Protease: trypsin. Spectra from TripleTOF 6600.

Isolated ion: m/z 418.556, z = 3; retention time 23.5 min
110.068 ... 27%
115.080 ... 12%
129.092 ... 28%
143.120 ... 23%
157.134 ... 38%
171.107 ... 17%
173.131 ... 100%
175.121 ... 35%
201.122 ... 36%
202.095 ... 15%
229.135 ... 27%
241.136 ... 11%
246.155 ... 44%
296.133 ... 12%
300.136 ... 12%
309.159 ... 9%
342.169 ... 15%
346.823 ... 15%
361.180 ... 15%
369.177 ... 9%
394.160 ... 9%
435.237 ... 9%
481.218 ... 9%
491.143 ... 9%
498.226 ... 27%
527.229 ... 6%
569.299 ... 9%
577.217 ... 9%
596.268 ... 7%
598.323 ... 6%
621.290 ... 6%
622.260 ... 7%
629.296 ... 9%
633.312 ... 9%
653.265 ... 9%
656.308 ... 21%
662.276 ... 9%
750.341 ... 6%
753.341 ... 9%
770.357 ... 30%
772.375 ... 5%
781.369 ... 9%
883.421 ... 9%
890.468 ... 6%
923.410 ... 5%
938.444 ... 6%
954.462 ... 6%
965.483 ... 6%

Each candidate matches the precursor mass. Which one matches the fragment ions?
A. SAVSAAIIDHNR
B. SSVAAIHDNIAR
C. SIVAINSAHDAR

C, i.e. SIVAINSAHDAR.

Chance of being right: 99%
Peaks accounted for: a2 (173.131); y2 (246.155); b2 (201.122); y1 (175.121); y7 (770.357); imm H (110.068); y6 (656.308); y3 (361.180); SAH internal (296.133); y8 (883.421); y4-NH3 (481.218); y7-NH3 (753.341); y9 (954.462)